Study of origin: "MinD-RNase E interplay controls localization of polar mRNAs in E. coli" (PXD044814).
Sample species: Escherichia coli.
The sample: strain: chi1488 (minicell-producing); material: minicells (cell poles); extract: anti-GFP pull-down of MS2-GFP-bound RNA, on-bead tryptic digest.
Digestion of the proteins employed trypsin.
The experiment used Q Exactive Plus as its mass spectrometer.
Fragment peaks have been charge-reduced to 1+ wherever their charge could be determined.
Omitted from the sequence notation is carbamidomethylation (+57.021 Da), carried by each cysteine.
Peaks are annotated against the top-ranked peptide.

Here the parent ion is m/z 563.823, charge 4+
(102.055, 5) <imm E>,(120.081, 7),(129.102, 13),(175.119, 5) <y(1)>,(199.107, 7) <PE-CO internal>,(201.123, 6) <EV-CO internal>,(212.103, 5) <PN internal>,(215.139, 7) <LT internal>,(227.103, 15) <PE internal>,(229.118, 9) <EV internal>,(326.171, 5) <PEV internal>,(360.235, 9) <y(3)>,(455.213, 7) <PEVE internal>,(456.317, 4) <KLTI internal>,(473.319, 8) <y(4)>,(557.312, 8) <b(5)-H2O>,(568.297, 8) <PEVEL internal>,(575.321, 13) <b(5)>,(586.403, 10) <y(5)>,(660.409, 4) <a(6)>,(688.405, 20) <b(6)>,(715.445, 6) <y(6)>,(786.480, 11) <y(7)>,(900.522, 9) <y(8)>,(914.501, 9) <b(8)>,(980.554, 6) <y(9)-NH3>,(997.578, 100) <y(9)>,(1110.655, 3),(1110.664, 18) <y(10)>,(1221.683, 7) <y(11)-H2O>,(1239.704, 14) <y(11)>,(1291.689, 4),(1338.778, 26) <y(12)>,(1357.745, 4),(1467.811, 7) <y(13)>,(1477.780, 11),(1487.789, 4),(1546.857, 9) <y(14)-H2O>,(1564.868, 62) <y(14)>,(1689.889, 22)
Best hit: TMKLTIPEVELPNAELLGKR, probability 99%
Theoretical neutral mass: 2251.2610 Da
Explained intensity: 87%
Cleavages seen: 14 of 19
From protein: ATP-dependent RNA helicase DeaD (deaD, Q8XA87)
Residues: 363-382
Residues the ladder does not order: T1-T5, G18-K19